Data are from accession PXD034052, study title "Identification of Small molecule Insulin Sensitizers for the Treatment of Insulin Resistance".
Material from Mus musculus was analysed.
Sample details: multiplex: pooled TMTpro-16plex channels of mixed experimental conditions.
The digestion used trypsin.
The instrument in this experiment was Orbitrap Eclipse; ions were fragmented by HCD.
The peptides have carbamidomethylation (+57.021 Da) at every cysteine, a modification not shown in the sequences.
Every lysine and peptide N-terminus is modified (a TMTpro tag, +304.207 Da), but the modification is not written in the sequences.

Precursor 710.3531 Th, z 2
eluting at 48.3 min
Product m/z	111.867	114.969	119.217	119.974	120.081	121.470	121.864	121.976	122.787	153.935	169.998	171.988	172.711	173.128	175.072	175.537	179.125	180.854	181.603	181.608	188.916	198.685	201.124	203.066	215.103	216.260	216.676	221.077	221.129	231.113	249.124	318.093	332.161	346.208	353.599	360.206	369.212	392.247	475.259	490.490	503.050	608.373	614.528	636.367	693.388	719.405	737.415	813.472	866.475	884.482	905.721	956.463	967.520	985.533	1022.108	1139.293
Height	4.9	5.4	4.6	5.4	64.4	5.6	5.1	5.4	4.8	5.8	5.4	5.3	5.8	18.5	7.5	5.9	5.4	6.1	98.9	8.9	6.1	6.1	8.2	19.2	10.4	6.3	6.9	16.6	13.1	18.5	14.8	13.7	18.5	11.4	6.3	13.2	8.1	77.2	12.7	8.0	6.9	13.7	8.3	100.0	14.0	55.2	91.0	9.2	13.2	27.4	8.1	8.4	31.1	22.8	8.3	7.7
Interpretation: SPFTFTVDSD (prob. 99%)
Calculated monoisotopic mass: 1418.6890 Da
Precursor mass error: +1.9 ppm
Specificity: one end was not made by the enzyme
Residues whose order the peaks leave open: P2-F3, V7-D8, S9-D10
Fragment ions: 120.081 is F immonium, 173.128 is TV-CO internal, 201.124 is TV internal, 203.066 is y2-H2O, 215.103 is VD internal, 221.077 is y2, 221.129 is FT-CO internal, 231.113 is FT-H2O internal, 249.124 is FT internal, 318.093 is y3-H2O, 392.247 is b1, 608.373 is a3, 636.367 is b3, 719.405 is b4-H2O, 737.415 is b4, 866.475 is b5-H2O, 884.482 is b5, 967.520 is b6-H2O, 985.533 is b6